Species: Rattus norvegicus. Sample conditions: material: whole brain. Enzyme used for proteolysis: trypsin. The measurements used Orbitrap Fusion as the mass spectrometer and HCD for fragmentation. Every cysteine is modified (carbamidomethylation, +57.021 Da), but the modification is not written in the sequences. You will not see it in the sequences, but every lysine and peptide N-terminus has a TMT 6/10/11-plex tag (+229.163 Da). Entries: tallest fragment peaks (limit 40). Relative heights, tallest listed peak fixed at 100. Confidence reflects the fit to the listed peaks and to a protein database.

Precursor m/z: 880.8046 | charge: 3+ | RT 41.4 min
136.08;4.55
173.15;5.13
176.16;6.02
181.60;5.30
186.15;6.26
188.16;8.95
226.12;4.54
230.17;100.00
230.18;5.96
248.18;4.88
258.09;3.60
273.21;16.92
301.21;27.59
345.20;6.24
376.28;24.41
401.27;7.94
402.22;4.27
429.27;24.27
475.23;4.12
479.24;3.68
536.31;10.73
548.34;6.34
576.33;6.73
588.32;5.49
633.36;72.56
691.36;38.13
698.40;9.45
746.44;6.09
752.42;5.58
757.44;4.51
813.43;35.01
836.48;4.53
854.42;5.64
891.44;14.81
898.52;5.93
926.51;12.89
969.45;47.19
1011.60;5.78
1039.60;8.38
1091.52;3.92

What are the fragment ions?
376.28 (y1 +K), 536.31 (y2 +C), 633.36 (y3 +P), 746.44 (y4 +I), 836.48 (y10^2), 301.21 (b1 +A), 429.27 (b2 +Q), 576.33 (b3 +F), 691.36 (b4 +D), 854.42 (b5 +Y), 969.45 (b6 +D), 891.44 (b11^2), 273.21 (a1), 401.27 (a2), 548.34 (a3), 226.12 (internal-PQ), 258.09 (internal-PC), 588.32 (internal-KDD), 698.40 (internal-DPQK), 813.43 (internal-PQKDD), 926.51 (internal-PQKDDL), 136.08 (immonium Y), 230.17 (tag ion)

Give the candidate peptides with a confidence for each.
  AQFDYDPQKDDLIPCK: 0.99

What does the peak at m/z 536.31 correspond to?
m/z 536.31 is identified as y2, representing the last 2 residues (CK), charge 1+.